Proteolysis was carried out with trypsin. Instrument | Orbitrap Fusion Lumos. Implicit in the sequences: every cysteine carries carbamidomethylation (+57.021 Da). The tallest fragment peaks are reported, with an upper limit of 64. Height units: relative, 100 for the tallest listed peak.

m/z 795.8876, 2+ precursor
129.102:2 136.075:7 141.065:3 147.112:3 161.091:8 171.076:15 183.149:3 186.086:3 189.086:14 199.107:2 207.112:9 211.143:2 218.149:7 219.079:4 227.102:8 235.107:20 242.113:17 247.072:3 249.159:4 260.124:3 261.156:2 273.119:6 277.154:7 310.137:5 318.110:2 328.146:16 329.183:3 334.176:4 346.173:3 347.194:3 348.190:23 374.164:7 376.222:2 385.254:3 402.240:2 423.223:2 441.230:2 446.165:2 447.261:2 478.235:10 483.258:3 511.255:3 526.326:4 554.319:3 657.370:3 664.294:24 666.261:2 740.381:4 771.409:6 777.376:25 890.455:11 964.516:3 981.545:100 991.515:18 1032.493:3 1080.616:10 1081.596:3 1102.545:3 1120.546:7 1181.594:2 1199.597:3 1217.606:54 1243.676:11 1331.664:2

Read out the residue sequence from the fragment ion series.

Given a precursor m/z of 795.8876 and a charge of 2+, the neutral mass equals 1589.761 Da.

y ions: C-terminus first, starting mass water plus a proton (19.018):
y1 147.112: +128.094 = K
y2 218.149: +71.037 = A
y3 347.194: +129.045 = E
y4 478.235: +131.041 = M
y6 664.294: +186.059 = a gap that fits A + D, or E + G (order open)
y7 777.376: +113.082 = L/I
y8 890.455: +113.079 = L/I
y9 991.515: +101.060 = T
y10 1120.546: +129.031 = E
y11 1217.606: +97.060 = P
y12 1331.664: +114.058 = N
Last y ion to whole peptide (MH+): 259.10 = a gap that fits C(+57.02) + V, or M + Q (order open)

The b series is read from the N-terminus and starts from a proton (1.007):
b2 189.086: +188.079 = a gap that fits G + M, or S + T (order open)
b3 260.124: +71.038 = A
b4 374.164: +114.040 = N

So far the sequence reads {188.079}ANPETLL{186.059}MEAK, with masses in place of the unread parts. Each L may be isoleucine.

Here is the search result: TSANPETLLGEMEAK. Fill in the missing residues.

TS accounts for the 188.079 gap (calc. 188.080).
GE accounts for the 186.059 gap (calc. 186.064).
Its calculated mass is 1589.761 Da, and the precursor gives 1589.761.

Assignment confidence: 99%
Explained peaks: 1217.606 -> y11, 777.376 -> y7, 664.294 -> y6, 991.515 -> y9, 242.113 -> b3-H2O, 171.076 -> b2-H2O, 189.086 -> b2, 890.455 -> y8, 478.235 -> y4, 161.091 -> a2, 227.102 -> internal PE, 218.149 -> y2, 374.164 -> b4, 1120.546 -> y10, 273.119 -> internal SAN, 147.112 -> y1, 1102.545 -> y10-H2O, 347.194 -> y3, 1199.597 -> y11-H2O, 554.319 -> internal PETLL, 186.086 -> internal AN, 329.183 -> y3-H2O, 260.124 -> b3, 346.173 -> a4, 199.107 -> internal PE-CO, 441.230 -> internal PETL, 318.110 -> internal GEM, 1331.664 -> y12, 129.102 -> y1-H2O